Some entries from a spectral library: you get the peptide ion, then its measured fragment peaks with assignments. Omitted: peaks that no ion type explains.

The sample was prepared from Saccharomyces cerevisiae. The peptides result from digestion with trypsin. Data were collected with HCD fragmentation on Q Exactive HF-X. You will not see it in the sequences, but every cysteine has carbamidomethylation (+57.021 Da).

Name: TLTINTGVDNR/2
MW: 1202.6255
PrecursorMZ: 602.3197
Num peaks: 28
86.097 10 imm L/I
175.119 3 y1
187.144 100 a2
197.129 3 b2-H2O
215.139 46 b2
216.098 2 internal NT
272.132 1 y2-NH3
289.162 30 y2
298.176 20 b3-H2O
311.172 2 internal TIN-H2O
316.187 18 b3
329.182 3 internal TIN
379.182 2 y7-H2O++
404.189 5 y3
411.261 3 b4-H2O
486.743 2 y9-NH3++
503.253 2 y4
560.278 15 y5
593.314 4 prec-H2O++
661.326 17 y6
757.357 4 y7-H2O
758.348 9 y7-NH3
775.370 50 y7
870.445 2 y8-H2O
871.429 2 y8-NH3
888.452 20 y8
972.469 4 y9-NH3
989.501 38 y9
Confidence in the match: 99%

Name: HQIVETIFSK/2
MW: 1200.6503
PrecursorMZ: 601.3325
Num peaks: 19
84.045 9 imm E-H2O
84.081 18 imm K-NH3
86.097 52 imm L/I
110.072 100 imm H
120.081 38 imm F
129.102 35 y1-H2O
130.087 21 y1-NH3
147.113 39 y1
234.144 36 y2
248.111 9 b2-H2O
249.097 22 b2-NH3
266.125 43 b2
361.202 10 b3-H2O
381.214 27 y3
708.363 16 b6
821.450 17 b7
823.459 17 y7
936.535 31 y8
1064.608 17 y9
Confidence in the match: 99%

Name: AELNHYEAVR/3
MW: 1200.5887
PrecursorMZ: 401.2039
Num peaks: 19
84.045 9 imm E-H2O
86.097 100 imm L/I
102.056 25 imm E
110.071 32 imm H
136.075 8 imm Y
173.092 49 a2
175.119 22 y1
201.087 17 b2
345.224 9 y3
357.177 35 internal ELN
365.194 9 internal LNH
387.697 28 y6++
436.210 9 y7-NH3++
444.721 14 y7++
474.264 15 y4
492.747 15 y8-NH3++
501.258 13 y8++
556.775 14 y9-H2O++
637.329 35 y5
Confidence in the match: 99%

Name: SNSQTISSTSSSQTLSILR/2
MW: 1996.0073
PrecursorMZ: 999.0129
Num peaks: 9
202.082 20 b2
288.205 14 y2
488.316 19 y4
518.217 18 b5
1004.571 17 y9
1091.605 32 y10
1279.691 32 y12
1366.715 100 y13
1479.798 28 y14
Confidence in the match: 99%

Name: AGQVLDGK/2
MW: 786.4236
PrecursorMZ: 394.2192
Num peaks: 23
72.082 26 imm V
84.045 21 imm Q-NH3
84.081 79 imm K-NH3
86.097 63 imm L/I
101.071 100 a2
101.107 12 imm K
129.066 76 b2
129.102 60 y1-H2O
130.087 15 y1-NH3
147.113 22 y1
186.087 38 internal GQ
186.125 13 y2-H2O
204.134 90 y2
216.628 8 y4++
257.123 40 b3
285.156 9 internal GQV
319.161 59 y3
321.184 27 y6-H2O++
432.243 61 y4
531.314 60 y5
642.341 16 y6-NH3
699.370 10 y7-NH3
716.392 19 y7
Confidence in the match: 99%